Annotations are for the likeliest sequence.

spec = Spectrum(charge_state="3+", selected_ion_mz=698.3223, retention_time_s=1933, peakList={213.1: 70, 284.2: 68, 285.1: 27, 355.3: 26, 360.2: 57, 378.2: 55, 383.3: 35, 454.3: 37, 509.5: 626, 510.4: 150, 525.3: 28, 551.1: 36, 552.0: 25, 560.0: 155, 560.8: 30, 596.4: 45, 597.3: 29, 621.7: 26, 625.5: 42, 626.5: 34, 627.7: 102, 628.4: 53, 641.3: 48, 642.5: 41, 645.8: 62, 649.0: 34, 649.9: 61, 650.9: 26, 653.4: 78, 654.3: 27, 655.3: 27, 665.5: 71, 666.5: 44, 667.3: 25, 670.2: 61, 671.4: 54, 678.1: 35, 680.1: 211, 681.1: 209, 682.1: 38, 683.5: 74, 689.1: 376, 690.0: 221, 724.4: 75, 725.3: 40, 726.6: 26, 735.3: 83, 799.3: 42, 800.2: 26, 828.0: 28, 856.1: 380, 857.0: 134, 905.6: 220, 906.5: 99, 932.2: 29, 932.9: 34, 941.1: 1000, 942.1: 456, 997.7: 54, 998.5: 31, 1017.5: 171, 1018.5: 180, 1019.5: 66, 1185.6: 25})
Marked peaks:
213.1	b2
284.2	b3
383.3	b4
625.5	b6
627.7	y15+++
670.2	y10++
683.5	y5
828.0	b14++
856.1	y13++
905.6	y14++
941.1	y15++
Likeliest peptide: VLAVNQENEHLM[+31.9898]EDYEK
Reliability: 75%
Precursor neutral mass: 2091.945 Da

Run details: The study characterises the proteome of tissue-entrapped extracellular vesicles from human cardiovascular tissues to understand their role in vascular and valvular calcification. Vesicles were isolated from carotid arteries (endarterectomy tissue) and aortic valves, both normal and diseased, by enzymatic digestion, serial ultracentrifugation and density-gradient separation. Experimental condition: organism: Homo sapiens; material: carotid artery tissue extracellular vesicles. The enzyme used for digestion was trypsin. Acquired on Orbitrap Fusion Lumos with CID. Fragment m/z values are accurate only to about 0.5.